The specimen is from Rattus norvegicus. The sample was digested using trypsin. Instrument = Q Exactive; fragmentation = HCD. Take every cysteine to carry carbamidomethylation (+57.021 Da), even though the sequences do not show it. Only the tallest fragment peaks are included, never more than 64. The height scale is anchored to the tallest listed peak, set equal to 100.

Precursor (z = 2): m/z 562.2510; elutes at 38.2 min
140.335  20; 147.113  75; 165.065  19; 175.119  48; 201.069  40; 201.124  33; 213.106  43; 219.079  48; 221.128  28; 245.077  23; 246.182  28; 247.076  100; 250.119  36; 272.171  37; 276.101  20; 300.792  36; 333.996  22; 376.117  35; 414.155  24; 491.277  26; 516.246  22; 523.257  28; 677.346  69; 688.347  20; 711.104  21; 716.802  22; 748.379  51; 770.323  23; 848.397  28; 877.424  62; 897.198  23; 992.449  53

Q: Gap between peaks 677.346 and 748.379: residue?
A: The difference is 71.033, which corresponds to alanine (A), residue mass 71.037.

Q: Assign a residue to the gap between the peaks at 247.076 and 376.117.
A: They sit 129.041 apart, and that matches glutamate (E) (residue mass 129.043).

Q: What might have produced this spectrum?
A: {"MDEADASSAVK": "99%"}

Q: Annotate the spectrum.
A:
147.113,y1
219.079,a2
245.077,internal-DE
246.182,y2
247.076,b2
376.117,b3
491.277,y5
677.346,y7
748.379,y8
877.424,y9
992.449,y10

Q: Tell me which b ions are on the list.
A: b2 and b3.